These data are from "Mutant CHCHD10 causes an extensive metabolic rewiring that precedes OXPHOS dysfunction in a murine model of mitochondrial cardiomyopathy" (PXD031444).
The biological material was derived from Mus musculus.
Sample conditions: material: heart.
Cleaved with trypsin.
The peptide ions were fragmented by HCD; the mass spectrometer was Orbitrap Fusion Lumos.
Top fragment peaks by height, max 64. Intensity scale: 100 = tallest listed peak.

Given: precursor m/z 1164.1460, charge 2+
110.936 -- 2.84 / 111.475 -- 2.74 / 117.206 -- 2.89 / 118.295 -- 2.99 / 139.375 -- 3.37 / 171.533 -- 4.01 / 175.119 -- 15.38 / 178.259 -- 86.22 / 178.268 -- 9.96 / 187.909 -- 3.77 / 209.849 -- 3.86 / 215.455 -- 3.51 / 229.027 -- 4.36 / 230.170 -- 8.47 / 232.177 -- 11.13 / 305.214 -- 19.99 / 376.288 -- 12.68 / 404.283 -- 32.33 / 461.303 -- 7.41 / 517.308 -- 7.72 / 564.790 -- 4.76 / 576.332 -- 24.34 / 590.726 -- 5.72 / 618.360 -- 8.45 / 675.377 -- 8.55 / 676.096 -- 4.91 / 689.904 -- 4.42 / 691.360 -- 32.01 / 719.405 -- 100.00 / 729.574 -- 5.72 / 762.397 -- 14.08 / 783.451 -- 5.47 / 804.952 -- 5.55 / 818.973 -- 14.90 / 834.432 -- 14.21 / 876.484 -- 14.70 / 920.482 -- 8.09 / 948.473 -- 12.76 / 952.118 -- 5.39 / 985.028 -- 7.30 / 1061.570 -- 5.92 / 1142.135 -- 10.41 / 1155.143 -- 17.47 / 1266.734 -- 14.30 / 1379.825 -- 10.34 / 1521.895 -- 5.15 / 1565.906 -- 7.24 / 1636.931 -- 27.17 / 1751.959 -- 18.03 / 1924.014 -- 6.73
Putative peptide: (+304.21)-VGDDAWIK(+304.21)DTTGTALR (prob. 99%)
Calculated monoisotopic mass: 2326.2778 Da
Explained intensity: 69%
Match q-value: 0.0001
From protein: Titin (Ttn, A2ASS6)
Observed mass: 2326.277 Da
Peak labels: y(1) 175.12 | y(5) 517.31 | y(6) 618.36 | y(7) 719.41 | y(8) 834.43 | y(9) 1266.73 | y(10) 1379.83 | y(11) 1565.91 | y(11)^2+ 783.45 | y(12) 1636.93 | y(12)^2+ 818.97 | y(13) 1751.96 | y(13)^2+ 876.48 | y(15) 1924.01 | b(1) 404.28 | b(2) 461.30 | b(3) 576.33 | b(4) 691.36 | b(5) 762.40 | b(6) 948.47 | b(7) 1061.57 | b(9)^2+ 804.95 | b(13)^2+ 985.03 | a(1) 376.29 | a(6) 920.48 | p-18^2+ 1155.14 | cleaved tag 305.21